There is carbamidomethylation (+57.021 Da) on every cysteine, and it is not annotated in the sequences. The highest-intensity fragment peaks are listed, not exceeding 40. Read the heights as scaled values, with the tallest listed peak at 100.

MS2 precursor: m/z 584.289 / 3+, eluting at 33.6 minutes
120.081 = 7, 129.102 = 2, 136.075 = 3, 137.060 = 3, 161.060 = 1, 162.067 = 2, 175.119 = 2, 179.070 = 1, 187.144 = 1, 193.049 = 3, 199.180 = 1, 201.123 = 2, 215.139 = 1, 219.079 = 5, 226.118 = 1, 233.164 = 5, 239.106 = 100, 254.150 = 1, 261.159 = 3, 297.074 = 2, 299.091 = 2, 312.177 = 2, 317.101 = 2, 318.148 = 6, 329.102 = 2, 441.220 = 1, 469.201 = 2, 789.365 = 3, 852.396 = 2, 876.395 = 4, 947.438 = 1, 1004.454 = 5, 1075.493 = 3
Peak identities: 120.08 [imm F], 136.08 [imm Y], 175.12 [y1], 233.16 [a2], 261.16 [b2], 312.18 [y2], 441.22 [y3], 789.37 [y7], 876.40 [y8], 947.44 [y9], 1004.45 [y10], 1075.49 [y11]
First choice: LFLNSTAGASGGAYEHR (99%)
Mods: none
Bond coverage: 9 of 16
Taxon: Homo sapiens

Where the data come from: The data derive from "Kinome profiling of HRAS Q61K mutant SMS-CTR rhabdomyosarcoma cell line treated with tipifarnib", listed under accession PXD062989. The analysed material came from Homo sapiens. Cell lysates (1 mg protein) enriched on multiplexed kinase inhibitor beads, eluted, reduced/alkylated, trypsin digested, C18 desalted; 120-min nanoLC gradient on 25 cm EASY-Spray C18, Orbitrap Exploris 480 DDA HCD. Conditions of this sample: strain: SMS-CTR; material: rhabdomyosarcoma cell line; genotype: HRAS Q61K mutant; extract: multiplexed kinase inhibitor bead enrichment. The digest was prepared with trypsin. Frag. method: HCD.